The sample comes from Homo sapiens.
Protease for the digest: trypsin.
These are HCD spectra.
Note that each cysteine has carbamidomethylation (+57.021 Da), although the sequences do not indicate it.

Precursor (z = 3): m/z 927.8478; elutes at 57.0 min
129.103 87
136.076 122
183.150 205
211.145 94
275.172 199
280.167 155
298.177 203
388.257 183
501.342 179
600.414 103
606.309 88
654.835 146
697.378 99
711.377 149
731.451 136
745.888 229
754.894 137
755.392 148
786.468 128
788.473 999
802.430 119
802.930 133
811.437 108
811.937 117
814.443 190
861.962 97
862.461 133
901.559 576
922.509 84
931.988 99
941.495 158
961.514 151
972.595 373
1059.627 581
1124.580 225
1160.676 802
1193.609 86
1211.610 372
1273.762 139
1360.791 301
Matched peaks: {"275.172": "y3 +GAK", "388.257": "y4 +L", "501.342": "y5 +L", "600.414": "y6 +V", "731.451": "y7 +M", "788.473": "y8 +G", "901.559": "y9 +L", "972.595": "y10 +A", "1059.627": "y11 +S", "1160.676": "y12 +T", "1273.762": "y13 +I", "1360.791": "y14 +S", "814.443": "b7", "961.514": "b8 +F", "1124.580": "b9 +Y", "1211.610": "b10 +S", "606.309": "b10²⁺", "654.835": "b11²⁺ +P", "711.377": "b12²⁺ +I", "754.894": "b13²⁺ +S", "811.437": "b14²⁺ +I", "861.962": "b15²⁺ +T", "129.103": "y1-H2O", "1193.609": "b10-H2O", "745.888": "b13-H2O²⁺", "802.430": "b14-H2O²⁺", "802.930": "b14-NH3²⁺", "931.988": "b17-H2O²⁺", "183.150": "internal PI-CO", "211.145": "internal PI", "280.167": "internal SPI-H2O", "298.177": "internal SPI", "136.076": "immonium Y", "755.392": "b13²⁺ 13C", "811.937": "b14²⁺ 13C", "862.461": "b15²⁺ 13C"}
Sequence: KSKENNIFYSPISITSALGMVLLGAK
ID confidence: 99%
PTMs: none | Precursor mass error: +2.5 ppm | Explained intensity: 95% | Neutral mass: 2780.522 Da | Order not shown by the fragments: K1-I7, G24-K26